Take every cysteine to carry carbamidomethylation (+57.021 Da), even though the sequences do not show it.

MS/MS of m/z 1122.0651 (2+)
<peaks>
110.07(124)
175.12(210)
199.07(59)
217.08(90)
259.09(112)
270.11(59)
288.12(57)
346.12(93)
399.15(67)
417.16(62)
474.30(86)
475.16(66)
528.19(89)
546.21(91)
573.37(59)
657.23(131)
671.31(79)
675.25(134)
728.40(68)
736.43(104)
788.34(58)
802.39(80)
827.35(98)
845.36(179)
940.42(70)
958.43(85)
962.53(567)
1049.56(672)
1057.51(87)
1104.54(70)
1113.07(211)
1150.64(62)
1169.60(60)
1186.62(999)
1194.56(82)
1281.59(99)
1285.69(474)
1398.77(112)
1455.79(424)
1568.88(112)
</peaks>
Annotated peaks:
* 110.07 = immonium H
* 175.12 = y1
* 199.07 = int(SE-H2O)
* 217.08 = int(SE)
* 259.09 = int(EE)
* 270.11 = b3-H2O
* 288.12 = b3
* 346.12 = int(SEE)
* 399.15 = b4-H2O
* 417.16 = b4
* 474.30 = y4
* 475.16 = int(SEEE)
* 528.19 = b5-H2O
* 546.21 = b5
* 573.37 = y5
* 657.23 = b6-H2O
* 675.25 = b6
* 728.40 = y13(2+)
* 736.43 = y6
* 827.35 = b8-H2O
* 845.36 = b8
* 940.42 = b9-H2O
* 958.43 = b9
* 962.53 = y8
* 1049.56 = y9
* 1057.51 = b10
* 1169.60 = y10-NH3
* 1186.62 = y10
* 1194.56 = b11
* 1281.59 = b12
* 1285.69 = y11
* 1398.77 = y12
* 1455.79 = y13
* 1568.88 = y14
Match: EASEEELGLVHSPEYVSLVR [0.98]
Mods: none
Molecular formula: C98H155N25O35
Calculated mass: 2242.1117 Da
Precursor mass error: +1.7 ppm
Cleavages seen: 14 of 19
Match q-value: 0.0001
Protein match: Polyamine deacetylase HDAC10 (HDAC10, Q969S8)
Measured neutral mass: 2242.116 Da
Order not shown by the fragments: E1-S3, P13-E14, S17-V19

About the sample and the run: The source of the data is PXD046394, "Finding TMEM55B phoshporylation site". This sample is of Homo sapiens origin. Experimental condition: strain: U2OS; material: cells; genotype: TMEM55B wild type-GFP expression (adenovirus); extract: GFP pull-down, gel band, chymotrypsin digest. Peptides were fragmented with HCD and the spectra were recorded on Orbitrap Fusion Lumos.